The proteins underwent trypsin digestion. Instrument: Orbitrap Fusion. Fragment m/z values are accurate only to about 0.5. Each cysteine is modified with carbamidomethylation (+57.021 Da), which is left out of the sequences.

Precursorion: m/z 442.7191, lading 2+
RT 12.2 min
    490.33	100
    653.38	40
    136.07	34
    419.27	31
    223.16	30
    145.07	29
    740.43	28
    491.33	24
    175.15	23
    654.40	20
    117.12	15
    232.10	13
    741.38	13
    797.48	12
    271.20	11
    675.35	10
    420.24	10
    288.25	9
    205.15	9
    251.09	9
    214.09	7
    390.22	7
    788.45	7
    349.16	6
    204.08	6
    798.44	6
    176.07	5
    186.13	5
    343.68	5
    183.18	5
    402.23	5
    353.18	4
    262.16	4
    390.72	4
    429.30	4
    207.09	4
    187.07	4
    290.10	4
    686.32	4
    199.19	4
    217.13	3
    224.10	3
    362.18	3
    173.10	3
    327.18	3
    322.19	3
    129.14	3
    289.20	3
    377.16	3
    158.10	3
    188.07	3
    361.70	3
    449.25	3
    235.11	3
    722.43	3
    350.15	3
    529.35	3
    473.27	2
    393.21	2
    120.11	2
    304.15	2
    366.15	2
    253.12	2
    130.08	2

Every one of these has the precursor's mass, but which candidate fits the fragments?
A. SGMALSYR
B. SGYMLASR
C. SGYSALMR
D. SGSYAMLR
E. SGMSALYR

D, sequence SGSYAMLR. The matched b and y ions number 4 for A, 7 for B, 7 for C, 10 for D and 4 for E.

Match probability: 0.99
Fragment matches: {"a2": 117.12, "imm(Y)": 136.07, "b2": 145.07, "y1-NH3": 158.10, "y1": 175.15, "a3": 204.08, "b3-H2O": 214.09, "b3": 232.10, "y2-NH3": 271.20, "y2": 288.25, "b4-H2O": 377.16, "y3-NH3": 402.23, "y3": 419.27, "y3 isotope": 420.24, "y4-NH3": 473.27, "y4": 490.33, "y4 isotope": 491.33, "y5": 653.38, "y5 isotope": 654.40, "y6-H2O": 722.43, "y6": 740.43, "y6 isotope": 741.38, "y7": 797.48, "y7 isotope": 798.44}